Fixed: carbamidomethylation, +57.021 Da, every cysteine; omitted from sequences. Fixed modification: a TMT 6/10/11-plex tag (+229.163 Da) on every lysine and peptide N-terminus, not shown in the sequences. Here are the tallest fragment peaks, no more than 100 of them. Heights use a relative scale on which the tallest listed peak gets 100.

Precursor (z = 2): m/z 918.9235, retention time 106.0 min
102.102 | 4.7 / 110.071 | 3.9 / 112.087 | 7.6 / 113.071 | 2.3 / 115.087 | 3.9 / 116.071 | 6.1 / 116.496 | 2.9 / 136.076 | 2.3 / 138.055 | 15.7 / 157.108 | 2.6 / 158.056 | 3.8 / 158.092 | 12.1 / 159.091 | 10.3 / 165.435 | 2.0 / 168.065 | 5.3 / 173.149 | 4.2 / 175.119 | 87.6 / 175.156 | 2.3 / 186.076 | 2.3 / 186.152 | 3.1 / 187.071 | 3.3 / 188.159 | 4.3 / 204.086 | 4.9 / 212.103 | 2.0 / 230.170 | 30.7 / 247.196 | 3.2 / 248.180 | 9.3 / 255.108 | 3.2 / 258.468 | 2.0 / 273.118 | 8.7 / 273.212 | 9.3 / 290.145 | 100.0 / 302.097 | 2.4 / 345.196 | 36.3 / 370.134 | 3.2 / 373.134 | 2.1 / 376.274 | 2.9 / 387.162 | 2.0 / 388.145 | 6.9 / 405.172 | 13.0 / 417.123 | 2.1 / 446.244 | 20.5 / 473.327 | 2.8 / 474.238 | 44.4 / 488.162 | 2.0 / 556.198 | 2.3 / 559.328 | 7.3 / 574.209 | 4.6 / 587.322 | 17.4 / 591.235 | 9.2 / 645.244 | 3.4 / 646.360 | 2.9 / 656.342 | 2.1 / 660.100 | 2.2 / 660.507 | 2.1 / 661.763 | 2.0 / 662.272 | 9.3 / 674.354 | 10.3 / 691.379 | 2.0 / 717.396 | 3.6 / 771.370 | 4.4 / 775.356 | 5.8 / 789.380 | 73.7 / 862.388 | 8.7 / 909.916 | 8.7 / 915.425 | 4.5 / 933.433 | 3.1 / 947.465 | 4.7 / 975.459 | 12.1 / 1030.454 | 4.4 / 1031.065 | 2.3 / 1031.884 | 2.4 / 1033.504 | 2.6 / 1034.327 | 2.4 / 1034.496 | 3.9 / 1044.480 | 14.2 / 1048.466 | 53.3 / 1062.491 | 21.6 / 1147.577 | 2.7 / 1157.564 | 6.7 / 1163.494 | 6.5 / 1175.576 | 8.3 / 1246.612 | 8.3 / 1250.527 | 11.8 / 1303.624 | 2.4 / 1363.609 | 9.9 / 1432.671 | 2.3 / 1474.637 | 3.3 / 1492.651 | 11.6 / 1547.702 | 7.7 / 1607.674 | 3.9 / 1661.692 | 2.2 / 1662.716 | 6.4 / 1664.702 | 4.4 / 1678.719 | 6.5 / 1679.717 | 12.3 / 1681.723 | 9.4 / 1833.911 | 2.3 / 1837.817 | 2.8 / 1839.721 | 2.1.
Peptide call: DELSDWSLAGEDDR - 99%
Calculated mass: 1835.8376 Da | Cleavages seen: 13 of 13 | Protein: RNA-binding protein FXR1 (Fxr1, Q61584) | Species: Mus musculus | Neutral mass: 1835.832 Da
Fragment annotation: 175.12 y1, 290.15 y2, 405.17 y3, 591.24 y5, 662.27 y6, 775.36 y7, 862.39 y8, 1048.47 y9, 1163.49 y10, 1250.53 y11, 1363.61 y12, 1492.65 y13, 345.20 b1, 474.24 b2, 587.32 b3, 674.35 b4, 789.38 b5, 975.46 b6, 1062.49 b7, 1175.58 b8, 1246.61 b9, 1303.62 b10, 1432.67 b11, 1547.70 b12, 1662.72 b13, 157.11 y1-H2O, 158.09 y1-NH3, 273.12 y2-NH3, 387.16 y3-H2O, 388.15 y3-NH3, 574.21 y5-NH3, 645.24 y6-NH3, 1030.45 y9-H2O, 1474.64 y13-H2O, 656.34 b4-H2O, 771.37 b5-H2O, 1044.48 b7-H2O, 1157.56 b8-H2O, 446.24 a2, 559.33 a3, 646.36 a4, 947.47 a6, 1034.50 a7, 1147.58 a8, 909.92 parent-H2O 2+, 187.07 int. GE, 302.10 int. GED, 373.13 int. AGED, 417.12 int. GEDD, 112.09 imm(R-NH3), 159.09 imm(W), 230.17 tag ion

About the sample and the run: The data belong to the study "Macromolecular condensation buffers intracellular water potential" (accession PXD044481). The origin of the sample is Mus musculus. Sample conditions: material: primary lung fibroblasts; tmt channels: control, hypoosmotic, hyperosmotic, low temperature, high temperature (duplicates) mixed in one run. Cleavage enzyme: trypsin. These are HCD spectra acquired on Q Exactive.